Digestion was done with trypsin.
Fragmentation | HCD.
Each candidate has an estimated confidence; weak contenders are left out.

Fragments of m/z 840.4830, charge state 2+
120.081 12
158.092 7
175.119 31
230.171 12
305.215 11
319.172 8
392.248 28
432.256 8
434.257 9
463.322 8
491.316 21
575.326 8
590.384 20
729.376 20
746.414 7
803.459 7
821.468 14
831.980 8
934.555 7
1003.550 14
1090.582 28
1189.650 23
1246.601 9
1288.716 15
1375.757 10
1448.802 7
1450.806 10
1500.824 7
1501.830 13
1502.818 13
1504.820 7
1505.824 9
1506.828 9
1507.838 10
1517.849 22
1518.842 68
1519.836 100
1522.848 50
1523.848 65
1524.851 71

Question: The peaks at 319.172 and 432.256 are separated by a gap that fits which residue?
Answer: The match is leucine or isoleucine (L/I): gap 113.084, residue mass 113.084.

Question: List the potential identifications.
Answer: (tmtpro)-SVVSGSINTVLGSR
Estimated probability: 0.99

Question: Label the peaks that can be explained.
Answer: 175.12 is y1 | 319.17 is y3 | 432.26 is y4 | 746.41 is y7 | 1003.55 is y10 | 1090.58 is y11 | 1189.65 is y12 | 1288.72 is y13 | 392.25 is b1 | 491.32 is b2 | 590.38 is b3 | 821.47 is b6 | 934.56 is b7 | 158.09 is y1-NH3 | 803.46 is b6-H2O | 463.32 is a2 | 305.22 is tag ion

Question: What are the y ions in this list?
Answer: y1, y3, y4, y7, y10, y11, y12 and y13.

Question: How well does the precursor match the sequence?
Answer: Error in ppm: -1.4 (calculated m/z 840.4842).

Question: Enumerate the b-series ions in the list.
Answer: b1, b2, b3, b6 and b7.

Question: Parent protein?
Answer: Perilipin-2 (PLIN2, Q99541), residues 154 to 167.